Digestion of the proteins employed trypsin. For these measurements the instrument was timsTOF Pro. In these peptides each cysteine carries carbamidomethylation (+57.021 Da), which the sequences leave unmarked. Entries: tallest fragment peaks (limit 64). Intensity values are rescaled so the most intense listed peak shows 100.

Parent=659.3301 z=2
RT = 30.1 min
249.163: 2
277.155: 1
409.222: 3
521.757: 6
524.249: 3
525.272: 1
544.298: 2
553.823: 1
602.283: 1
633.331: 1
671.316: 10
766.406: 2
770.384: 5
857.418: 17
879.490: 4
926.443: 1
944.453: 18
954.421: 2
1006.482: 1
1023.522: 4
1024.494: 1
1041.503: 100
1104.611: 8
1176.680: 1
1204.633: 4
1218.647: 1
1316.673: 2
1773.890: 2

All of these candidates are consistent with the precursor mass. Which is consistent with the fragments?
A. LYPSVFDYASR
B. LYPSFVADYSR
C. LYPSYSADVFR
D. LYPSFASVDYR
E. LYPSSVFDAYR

LYPSSVFDAYR, candidate E.

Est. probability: 99%
Fragment annotation:
a2 249.163
b2 277.155
y3 409.222
y4 524.249
y5 671.316
y6 770.384
y7 857.418
y8-18 926.443
y8 944.453
y9 1041.503